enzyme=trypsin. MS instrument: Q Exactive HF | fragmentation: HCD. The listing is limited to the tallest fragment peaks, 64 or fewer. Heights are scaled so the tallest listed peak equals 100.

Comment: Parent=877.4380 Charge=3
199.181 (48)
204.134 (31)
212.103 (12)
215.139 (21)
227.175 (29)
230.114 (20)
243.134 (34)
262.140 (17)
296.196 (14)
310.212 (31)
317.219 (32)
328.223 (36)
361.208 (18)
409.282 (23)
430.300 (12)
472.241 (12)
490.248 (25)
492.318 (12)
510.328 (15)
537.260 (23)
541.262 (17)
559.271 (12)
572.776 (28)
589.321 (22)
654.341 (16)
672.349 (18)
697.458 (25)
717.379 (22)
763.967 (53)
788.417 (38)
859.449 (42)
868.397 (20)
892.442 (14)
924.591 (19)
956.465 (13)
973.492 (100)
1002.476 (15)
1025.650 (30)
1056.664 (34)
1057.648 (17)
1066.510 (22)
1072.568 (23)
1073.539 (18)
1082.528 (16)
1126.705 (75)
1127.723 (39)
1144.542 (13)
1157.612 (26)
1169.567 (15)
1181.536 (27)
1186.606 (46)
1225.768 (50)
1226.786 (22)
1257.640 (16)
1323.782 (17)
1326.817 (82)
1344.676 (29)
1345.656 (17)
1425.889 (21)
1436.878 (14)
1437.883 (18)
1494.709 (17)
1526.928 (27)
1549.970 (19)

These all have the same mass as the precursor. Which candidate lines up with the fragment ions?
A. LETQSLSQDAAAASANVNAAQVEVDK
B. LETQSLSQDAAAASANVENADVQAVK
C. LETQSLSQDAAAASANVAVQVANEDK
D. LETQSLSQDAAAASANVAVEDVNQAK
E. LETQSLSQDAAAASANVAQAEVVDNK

A (LETQSLSQDAAAASANVNAAQVEVDK).

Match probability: 0.99
Annotation:
int(AAS-H2O)	212.103
a2	215.139
int(AAS)	230.114
b2	243.134
y2	262.140
y3	361.208
b4	472.241
y4	490.248
b5-H2O	541.262
b5	559.271
y5	589.321
b6-H2O	654.341
b6	672.349
y6	717.379
y7	788.417
y8	859.449
y9-NH3	956.465
y9	973.492
b9	1002.476
y10	1072.568
b11	1144.542
y11-NH3	1169.567
y11	1186.606
y12	1257.640
y13	1344.676